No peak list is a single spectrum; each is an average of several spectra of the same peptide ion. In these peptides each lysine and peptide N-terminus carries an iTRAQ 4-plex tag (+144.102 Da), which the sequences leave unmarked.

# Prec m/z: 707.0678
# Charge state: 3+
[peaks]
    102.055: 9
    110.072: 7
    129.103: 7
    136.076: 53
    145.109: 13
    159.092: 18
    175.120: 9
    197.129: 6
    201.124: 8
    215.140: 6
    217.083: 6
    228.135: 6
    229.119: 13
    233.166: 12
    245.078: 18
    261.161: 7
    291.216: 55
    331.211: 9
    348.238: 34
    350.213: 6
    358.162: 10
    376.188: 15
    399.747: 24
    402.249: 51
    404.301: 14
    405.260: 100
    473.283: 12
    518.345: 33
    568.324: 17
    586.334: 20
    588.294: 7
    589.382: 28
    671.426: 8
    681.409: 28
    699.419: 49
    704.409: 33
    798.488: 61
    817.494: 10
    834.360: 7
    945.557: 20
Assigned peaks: {"y1": 291.216, "y2": 348.238, "y3": 405.260, "y4": 518.345, "y5": 589.382, "y6": 704.409, "y7": 817.494, "b2": 331.211, "b3": 402.249, "b5": 586.334, "b6": 699.419, "b7": 798.488, "b8": 945.557, "b5-H2O": 568.324, "b6-H2O": 681.409, "a6": 671.426, "internal-SI": 201.124, "internal-DE-CO": 217.083, "internal-IGG": 228.135, "internal-ID": 229.119, "internal-FI-CO": 233.166, "internal-DE": 245.078, "internal-FI": 261.161, "internal-IDE": 358.162, "internal-FID": 376.188, "imm. E": 102.055, "tag ion": 145.109}
Possible identities:
1. SVAPSIVFIDEIDAIGGK: 0.99
Modifications: only the fixed ones | Molecular formula: C91[13C]6H159N21[15N]2O29 | Calculated mass: 2118.1816 Da | Bonds covered: 13 of 17 | Order taken from the database: S1-V2, P4-S5, I9-E11

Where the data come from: organism=Plasmodium falciparum. Fragmentation = HCD.